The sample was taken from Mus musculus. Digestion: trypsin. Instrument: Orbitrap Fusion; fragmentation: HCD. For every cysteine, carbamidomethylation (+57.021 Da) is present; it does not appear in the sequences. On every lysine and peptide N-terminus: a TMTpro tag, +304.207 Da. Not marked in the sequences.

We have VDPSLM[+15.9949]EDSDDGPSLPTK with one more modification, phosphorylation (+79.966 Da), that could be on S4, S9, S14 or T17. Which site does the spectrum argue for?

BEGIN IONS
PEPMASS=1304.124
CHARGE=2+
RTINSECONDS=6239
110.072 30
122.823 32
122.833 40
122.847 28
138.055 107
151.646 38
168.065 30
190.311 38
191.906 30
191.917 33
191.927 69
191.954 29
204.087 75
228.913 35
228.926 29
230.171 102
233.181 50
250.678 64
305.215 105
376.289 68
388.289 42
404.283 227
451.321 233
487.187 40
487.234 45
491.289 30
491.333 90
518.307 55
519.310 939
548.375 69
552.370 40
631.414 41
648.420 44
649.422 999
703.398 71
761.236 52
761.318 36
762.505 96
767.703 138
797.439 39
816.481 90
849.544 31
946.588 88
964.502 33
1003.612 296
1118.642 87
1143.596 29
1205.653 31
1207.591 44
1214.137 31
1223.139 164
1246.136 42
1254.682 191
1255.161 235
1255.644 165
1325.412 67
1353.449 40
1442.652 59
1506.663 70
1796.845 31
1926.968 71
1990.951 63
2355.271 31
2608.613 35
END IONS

Assigned site S9: VDPSLM[+15.9949]EDS[+79.9663]DDGPSLPTK. S9, not S4, is consistent with b4 at 703.398, b5 at 816.481 and b8 at 1207.591. Placement on S9 fits y6 at 946.588, y7 at 1003.612 and y8 at 1118.642; placement on S14 does not. A modification at S9 accounts for y3 at 649.422, y4 at 762.505 and y7 at 1003.612, whereas one at T17 does not.

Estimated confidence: 0.99
What each peak is: y3 at 649.422, b2 at 519.310, y7 at 1003.612, y1 at 451.321, b1 at 404.283, cleaved tag at 305.215, y4 at 762.505, b5 at 816.481, y6 at 946.588, y8 at 1118.642, b4 at 703.398, b11-98 at 1506.663, a1 at 376.289, y16-98 at 1990.951, b8 at 1207.591, y3-18 at 631.414, y2 at 552.370, y5 at 849.544, b8-64 at 1143.596